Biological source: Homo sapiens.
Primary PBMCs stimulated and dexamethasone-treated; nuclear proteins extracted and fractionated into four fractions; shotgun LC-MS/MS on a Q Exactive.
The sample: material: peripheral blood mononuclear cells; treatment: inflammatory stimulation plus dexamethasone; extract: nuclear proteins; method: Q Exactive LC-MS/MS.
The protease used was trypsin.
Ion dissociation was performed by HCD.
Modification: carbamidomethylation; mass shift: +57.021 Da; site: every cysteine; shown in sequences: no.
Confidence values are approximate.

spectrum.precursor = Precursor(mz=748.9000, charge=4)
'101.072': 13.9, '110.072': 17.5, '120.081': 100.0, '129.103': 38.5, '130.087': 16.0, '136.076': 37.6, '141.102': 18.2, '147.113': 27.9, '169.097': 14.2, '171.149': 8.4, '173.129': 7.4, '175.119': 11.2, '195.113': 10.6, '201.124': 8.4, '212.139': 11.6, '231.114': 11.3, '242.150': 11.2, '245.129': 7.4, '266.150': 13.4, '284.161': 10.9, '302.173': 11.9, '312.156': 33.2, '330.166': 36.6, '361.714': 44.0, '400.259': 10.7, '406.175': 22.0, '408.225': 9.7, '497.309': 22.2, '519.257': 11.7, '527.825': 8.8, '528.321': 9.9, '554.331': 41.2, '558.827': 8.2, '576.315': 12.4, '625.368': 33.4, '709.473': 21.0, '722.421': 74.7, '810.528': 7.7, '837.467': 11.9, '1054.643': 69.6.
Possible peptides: {"QFFLQFHFKMEKPPAPPSLPAGPPGVK": "fairly confident"}
Modified residues: none | Error: -4.2 ppm | Backbone bonds with an ion: 7 of 26 | Protein match: Splicing factor 3A subunit 2 (SF3A2, Q15428) | Location: 205-231 | Taxon: Homo sapiens | Measured neutral mass: 2991.571 Da | Stretches of unproven order: Q1-A15, P16-L19, P24-V26
Marked peaks: {"a1+": 101.072, "H immonium": 110.072, "F immonium": 120.081, "y1-H2O+": 129.103, "y1-NH3+": 130.087, "int PA-CO": 141.102, "y1+": 147.113, "int PA": 169.097, "int SL-CO": 173.129, "int PP": 195.113, "int SL": 201.124, "int LQ": 242.150, "int PPA": 266.150, "y8++": 361.714, "y4+": 400.259, "b3-NH3+": 406.175, "y5+": 497.309, "b4-NH3+": 519.257, "y6+": 554.331, "y12++": 558.827, "y7+": 625.368, "y8+": 722.421}